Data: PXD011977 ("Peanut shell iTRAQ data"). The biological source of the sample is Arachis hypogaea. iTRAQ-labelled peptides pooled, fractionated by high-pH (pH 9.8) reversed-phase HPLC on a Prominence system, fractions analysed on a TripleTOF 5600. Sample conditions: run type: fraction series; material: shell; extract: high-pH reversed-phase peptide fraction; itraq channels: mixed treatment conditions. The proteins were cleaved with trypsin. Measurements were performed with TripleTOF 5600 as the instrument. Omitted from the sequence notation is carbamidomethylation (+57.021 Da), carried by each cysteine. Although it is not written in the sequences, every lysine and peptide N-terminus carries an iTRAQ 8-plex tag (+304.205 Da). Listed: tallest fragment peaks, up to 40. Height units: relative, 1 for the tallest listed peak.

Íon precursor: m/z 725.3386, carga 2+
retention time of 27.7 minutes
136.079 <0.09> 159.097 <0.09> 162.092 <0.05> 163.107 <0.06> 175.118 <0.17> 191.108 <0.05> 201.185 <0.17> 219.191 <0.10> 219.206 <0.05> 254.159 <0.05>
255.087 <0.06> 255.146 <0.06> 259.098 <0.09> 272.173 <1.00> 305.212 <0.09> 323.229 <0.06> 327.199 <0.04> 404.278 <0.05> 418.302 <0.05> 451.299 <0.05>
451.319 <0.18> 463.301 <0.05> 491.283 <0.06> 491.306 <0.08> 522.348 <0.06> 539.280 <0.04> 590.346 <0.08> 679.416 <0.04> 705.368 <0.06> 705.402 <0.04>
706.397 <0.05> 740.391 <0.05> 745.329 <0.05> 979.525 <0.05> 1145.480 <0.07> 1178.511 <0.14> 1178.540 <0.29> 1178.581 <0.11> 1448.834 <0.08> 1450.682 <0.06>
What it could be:
* WVDGWDDPR	confident, 99%
Mods: only the fixed ones | Explained intensity: 47% | Bond coverage: 5 of 8 | Observed mass: 1448.663 Da
Annotated peaks: 272.173 -> y2, 1178.540 -> b7, 175.118 -> y1, 305.212 -> cleaved tag, 590.346 -> b2, 491.283 -> b1, 255.146 -> y2-NH3, 254.159 -> y2-H2O, 745.329 -> y6, 463.301 -> a1, 705.402 -> b3